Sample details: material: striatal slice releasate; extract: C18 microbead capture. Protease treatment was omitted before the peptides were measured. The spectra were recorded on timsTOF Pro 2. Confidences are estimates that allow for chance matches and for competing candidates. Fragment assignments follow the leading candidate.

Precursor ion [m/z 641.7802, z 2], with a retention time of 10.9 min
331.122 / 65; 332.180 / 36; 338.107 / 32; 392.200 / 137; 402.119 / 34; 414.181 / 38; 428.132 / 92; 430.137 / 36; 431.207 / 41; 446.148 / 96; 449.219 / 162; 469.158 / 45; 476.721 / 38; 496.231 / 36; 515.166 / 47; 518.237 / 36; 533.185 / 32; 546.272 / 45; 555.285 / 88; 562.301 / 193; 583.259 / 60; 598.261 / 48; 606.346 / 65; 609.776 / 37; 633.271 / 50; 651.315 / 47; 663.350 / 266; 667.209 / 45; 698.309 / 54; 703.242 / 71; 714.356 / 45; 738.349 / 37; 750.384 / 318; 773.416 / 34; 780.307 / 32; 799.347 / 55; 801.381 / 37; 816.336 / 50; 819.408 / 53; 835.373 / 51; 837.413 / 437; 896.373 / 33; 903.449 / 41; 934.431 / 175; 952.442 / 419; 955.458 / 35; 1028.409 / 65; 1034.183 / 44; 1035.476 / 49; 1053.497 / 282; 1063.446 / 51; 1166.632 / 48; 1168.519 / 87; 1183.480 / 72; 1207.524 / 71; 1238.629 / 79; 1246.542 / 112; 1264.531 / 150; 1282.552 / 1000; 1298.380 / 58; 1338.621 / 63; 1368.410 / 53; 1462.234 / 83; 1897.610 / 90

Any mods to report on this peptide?
No reportable modification.

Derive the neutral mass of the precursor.
1281.546 Da; that is (m/z − 1.00728) times 2.

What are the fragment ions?
1282.552 -> precursor; 837.413 -> y8; 952.442 -> y9; 750.384 -> y7; 1053.497 -> y10; 663.350 -> y6; 562.301 -> y5; 934.431 -> y9-H2O; 449.219 -> y4; 392.200 -> y3; 446.148 -> b5; 428.132 -> b5-H2O; 1168.519 -> y11; 1207.524 -> y12-H2O; 703.242 -> b8-H2O; 331.122 -> b4; 1028.409 -> b11; 819.408 -> y8-H2O; 633.271 -> precursor-NH3²⁺; 816.336 -> b9-H2O; 1035.476 -> y10-H2O; 515.166 -> b6-H2O; 431.207 -> y4-H2O; 476.721 -> y9²⁺; 518.237 -> y10-H2O²⁺; 332.180 -> y6²⁺; 533.185 -> b6

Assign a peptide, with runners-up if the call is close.
1) GGDTDSSTLGHHV, 99%

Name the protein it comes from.
Septin-2 (Septin2, Q91Y81), residues 349 to 361.

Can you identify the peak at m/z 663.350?
The ion y6 gives the peak at m/z 663.350; it corresponds to the last 6 residues (TLGHHV), charge 1+.

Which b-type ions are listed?
b4, b5, b6 and b11.

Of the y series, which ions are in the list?
y3, y4, y5, y6, y7, y8, y9, y10 and y11.